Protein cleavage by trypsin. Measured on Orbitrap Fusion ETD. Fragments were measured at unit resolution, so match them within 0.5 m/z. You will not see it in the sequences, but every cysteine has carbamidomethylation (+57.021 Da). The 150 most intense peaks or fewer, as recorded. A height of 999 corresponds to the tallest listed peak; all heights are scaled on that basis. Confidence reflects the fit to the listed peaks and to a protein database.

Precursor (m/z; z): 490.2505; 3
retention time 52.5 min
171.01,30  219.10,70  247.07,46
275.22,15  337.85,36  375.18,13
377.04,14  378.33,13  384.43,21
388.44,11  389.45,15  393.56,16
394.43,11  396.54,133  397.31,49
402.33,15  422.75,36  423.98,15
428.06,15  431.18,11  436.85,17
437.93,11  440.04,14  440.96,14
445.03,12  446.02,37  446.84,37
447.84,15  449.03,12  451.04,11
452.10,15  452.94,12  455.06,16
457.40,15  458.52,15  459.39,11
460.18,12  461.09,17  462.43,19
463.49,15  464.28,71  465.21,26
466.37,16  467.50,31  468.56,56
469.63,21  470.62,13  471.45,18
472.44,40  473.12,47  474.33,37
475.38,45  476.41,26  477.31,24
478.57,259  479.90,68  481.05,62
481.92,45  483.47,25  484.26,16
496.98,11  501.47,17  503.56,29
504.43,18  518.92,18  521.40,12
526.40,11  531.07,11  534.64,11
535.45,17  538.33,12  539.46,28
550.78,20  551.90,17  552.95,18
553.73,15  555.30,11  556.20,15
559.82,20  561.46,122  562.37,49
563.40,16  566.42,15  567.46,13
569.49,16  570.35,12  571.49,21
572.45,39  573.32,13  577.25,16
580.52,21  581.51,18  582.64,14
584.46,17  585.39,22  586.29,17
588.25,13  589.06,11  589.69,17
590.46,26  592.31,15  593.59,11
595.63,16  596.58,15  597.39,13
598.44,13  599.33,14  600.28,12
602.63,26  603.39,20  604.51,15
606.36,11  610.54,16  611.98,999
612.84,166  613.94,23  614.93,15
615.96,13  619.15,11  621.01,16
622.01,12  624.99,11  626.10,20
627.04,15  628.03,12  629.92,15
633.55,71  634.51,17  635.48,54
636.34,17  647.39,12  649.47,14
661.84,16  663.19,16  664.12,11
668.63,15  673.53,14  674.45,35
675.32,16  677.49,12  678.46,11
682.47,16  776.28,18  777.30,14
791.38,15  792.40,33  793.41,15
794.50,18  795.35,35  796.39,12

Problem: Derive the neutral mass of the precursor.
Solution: 1467.730 Da; that is (m/z − 1.00728) times 3.

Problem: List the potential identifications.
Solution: DMTDAFILSAEKK
Match probability: 0.99

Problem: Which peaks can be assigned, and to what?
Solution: {"219.10": "a2", "247.07": "b2", "475.38": "y4", "561.46": "y10^2", "611.98": "y11^2"}

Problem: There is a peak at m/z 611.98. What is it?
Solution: m/z 611.98 = y11^2; the last 11 residues (TDAFILSAEKK), charge 2+.